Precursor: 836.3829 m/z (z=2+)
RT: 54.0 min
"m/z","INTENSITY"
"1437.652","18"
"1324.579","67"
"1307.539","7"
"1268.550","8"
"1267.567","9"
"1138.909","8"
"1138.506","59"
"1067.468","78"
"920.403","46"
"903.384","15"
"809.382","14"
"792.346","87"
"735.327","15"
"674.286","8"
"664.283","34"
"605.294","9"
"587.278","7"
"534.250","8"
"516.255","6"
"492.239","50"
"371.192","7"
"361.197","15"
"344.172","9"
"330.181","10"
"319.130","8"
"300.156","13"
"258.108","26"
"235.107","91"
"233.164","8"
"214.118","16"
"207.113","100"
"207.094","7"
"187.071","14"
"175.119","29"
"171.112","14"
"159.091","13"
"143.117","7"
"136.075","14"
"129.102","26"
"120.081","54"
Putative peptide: SFIGEAFQGAGDMWR
P(correct): 0.99
Other contenders: none found
Modified residues: none
Theoretical neutral mass: 1670.7511 Da
Error: +0.1 ppm
Matched intensity: 88%
Bond coverage: 12 of 14
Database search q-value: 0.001
Measured neutral mass: 1670.751 Da
Order not shown by the fragments: S1-F2, G11-D12
Assignments:
y1: 175.119
y2: 361.197
y3: 492.239
y5: 664.283
y6: 735.327
y7: 792.346
y8: 920.403
y9: 1067.468
y10: 1138.506
y11: 1267.567
y12: 1324.579
y13: 1437.652
b2: 235.107
b5: 534.250
b6: 605.294
y2-NH3: 344.172
y8-NH3: 903.384
y12-NH3: 1307.539
b3-H2O: 330.181
b6-H2O: 587.278
a2: 207.113
int IG-CO: 143.117
int IG: 171.112
int GE: 187.071
int GEA: 258.108
int IGE: 300.156
int IGEA: 371.192
immonium F: 120.081
immonium W: 159.091

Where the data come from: Conditions of this sample: material: lung. The proteins had been digested by trypsin. Fragmentation used: HCD.